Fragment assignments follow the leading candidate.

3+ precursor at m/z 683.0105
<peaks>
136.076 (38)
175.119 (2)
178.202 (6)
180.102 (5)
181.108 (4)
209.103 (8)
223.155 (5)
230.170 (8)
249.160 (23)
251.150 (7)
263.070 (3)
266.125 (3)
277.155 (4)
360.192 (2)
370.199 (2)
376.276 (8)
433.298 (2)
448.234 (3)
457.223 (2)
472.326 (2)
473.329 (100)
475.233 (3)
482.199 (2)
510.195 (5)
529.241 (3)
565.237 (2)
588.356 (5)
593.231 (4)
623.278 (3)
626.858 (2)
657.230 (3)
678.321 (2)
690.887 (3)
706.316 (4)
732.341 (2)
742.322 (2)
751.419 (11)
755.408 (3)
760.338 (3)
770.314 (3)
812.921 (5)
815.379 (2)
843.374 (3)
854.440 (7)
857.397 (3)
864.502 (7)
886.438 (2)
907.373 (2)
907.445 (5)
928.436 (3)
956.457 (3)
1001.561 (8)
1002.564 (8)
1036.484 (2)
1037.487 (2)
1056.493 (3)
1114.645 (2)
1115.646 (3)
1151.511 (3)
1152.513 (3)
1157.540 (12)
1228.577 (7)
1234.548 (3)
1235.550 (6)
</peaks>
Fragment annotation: [(376.276, "y1"), (473.329, "y2"), (588.356, "y3"), (751.419, "y4"), (864.502, "y5"), (1001.561, "y6"), (1114.645, "y7"), (277.155, "b2"), (360.192, "b3-CH4SO"), (249.160, "a2"), (181.108, "AH-CO internal"), (209.103, "AH internal"), (223.155, "HL-CO internal"), (251.150, "HL internal"), (263.070, "M[Oxidation]D internal"), (266.125, "GAH internal"), (529.241, "HIYD internal"), (136.076, "Y immonium"), (230.170, "whole tag"), (1002.564, "y6 isotope"), (1115.646, "y7 isotope")]
Peptide: YLM[Oxidation]DEGAHLHIYDPK[TMT6plex]
Chance of being right: 0.95
Modifications: oxidation on M3 and a TMT 6/10/11-plex tag on K15; Chemical formula: C90[13C]4H140N21[15N]O27S; Monoisotopic mass: 2046.0084 Da; Precursor mass error: +0.6 ppm; Explained intensity: 65%; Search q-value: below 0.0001; Organism: Mus musculus; Neutral mass: 2046.010 Da; Order not shown by the fragments: Y1-L2, M3-H8

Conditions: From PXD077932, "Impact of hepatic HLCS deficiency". The analysed material came from Mus musculus. The sample: run type: fraction series; material: liver; genotype: Hlcs floxed; time: 24 h fasted; tmt mix: eGFP-injected control and iCre-injected Hlcs liver knockout; fraction: 20. The sample was digested using trypsin. These are HCD spectra acquired on Orbitrap Fusion Lumos.